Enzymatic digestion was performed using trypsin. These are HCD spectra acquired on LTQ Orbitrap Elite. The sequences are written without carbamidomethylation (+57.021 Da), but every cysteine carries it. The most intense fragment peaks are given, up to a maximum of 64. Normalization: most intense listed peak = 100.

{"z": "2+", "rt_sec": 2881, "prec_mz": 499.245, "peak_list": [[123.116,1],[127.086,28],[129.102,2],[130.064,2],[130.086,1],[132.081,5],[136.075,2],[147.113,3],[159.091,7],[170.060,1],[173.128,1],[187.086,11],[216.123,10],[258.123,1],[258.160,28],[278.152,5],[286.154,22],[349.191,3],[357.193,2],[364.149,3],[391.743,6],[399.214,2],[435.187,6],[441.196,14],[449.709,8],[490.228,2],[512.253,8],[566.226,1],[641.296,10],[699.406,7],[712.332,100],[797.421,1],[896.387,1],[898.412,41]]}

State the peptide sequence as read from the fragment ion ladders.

The precursor is at m/z 499.245, its charge is 2+, and its neutral mass is 996.475 Da.

y series, C-terminal residue first, counted from water plus a proton (19.018):
y1 147.113: +128.095 = K
y2 278.152: +131.039 = M
y3 349.191: +71.039 = A
y4 512.253: +163.062 = Y
y5 641.296: +129.043 = E
y6 712.332: +71.036 = A
y7 898.412: +186.080 = W
Subtract the last y ion from the whole peptide (MH+): 99.07 = V

b ladder from the N-terminus, baseline proton = 1.007:
b2 286.154: +285.147 = maybe E + R, or V + W; order not shown
b3 357.193: +71.039 = A

Result: VWAEYAMK, 996.474 Da (calculated).

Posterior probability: 0.99
Identified fragments: 129.102 = y1-H2O, 130.086 = y1-NH3, 136.075 = imm(Y), 147.113 = y1, 159.091 = imm(W), 258.123 = internal-WA, 258.160 = a2, 278.152 = y2, 286.154 = b2, 349.191 = y3, 357.193 = b3, 364.149 = internal-AEY, 435.187 = internal-AEYA, 441.196 = y7-NH3++, 449.709 = y7++, 512.253 = y4, 641.296 = y5, 712.332 = y6, 898.412 = y7